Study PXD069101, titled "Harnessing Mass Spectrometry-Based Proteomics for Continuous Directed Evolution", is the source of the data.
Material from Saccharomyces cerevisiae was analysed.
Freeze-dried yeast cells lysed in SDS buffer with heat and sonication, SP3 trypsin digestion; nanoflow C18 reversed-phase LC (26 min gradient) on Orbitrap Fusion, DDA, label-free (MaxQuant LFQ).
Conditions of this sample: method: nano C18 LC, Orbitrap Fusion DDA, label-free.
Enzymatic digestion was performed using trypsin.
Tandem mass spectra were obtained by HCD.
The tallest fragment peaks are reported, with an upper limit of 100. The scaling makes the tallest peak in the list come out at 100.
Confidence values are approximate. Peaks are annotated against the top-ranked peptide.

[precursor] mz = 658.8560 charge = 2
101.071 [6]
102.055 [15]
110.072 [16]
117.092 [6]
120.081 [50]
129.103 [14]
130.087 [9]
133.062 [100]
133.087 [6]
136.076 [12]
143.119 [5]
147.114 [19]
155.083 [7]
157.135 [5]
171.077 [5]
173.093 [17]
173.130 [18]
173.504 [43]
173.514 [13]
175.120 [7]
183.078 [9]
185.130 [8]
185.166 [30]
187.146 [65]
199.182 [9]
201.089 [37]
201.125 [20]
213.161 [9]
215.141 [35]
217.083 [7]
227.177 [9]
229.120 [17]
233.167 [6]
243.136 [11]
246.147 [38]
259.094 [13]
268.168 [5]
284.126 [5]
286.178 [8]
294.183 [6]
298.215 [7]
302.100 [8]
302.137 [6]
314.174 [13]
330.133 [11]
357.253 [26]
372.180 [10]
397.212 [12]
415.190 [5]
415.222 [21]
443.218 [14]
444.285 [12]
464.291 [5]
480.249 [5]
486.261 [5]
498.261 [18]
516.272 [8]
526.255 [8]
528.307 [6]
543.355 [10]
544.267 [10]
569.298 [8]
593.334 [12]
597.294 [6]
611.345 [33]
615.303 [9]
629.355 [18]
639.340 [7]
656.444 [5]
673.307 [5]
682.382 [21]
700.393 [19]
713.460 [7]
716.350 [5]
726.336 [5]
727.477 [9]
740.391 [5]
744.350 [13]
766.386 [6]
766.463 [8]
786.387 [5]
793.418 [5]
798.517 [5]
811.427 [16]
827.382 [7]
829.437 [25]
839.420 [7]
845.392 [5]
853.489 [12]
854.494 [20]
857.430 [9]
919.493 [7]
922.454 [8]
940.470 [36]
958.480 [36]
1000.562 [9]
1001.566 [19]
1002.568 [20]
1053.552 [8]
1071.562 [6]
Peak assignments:
y1 +N: 133.06
y2 +I: 246.15
b2 +TI: 215.14
b3 +A: 286.18
b4 +E: 415.22
b5 +T: 516.27
b6 +L: 629.36
b7 +A: 700.39
b8 +E: 829.44
b9 +E: 958.48
b10 +L: 1071.56
y2-NH3: 229.12
b3-H2O: 268.17
b4-H2O: 397.21
b5-H2O: 498.26
b6-H2O: 611.35
b7-H2O: 682.38
b8-H2O: 811.43
b9-H2O: 940.47
b10-H2O: 1053.55
a2: 187.15
int(AET-H2O): 284.13
int(AET): 302.14
int(IAE): 314.17
int(AEE): 330.13
int(EEL): 372.18
int(LAEE): 443.22
imm E: 102.06
Shortlist:
#1 TIAETLAEELIN (99%)
Formula: C57H97N13O22
Theoretical neutral mass: 1315.6871 Da
Precursor mass error: +7.8 ppm
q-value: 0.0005
From protein: Small ribosomal subunit protein uS7 (RPS5, P26783)
Protein positions: 189-200
Species: Saccharomyces cerevisiae
Precursor neutral mass: 1315.697 Da
Residues whose order the peaks leave open: T1-I2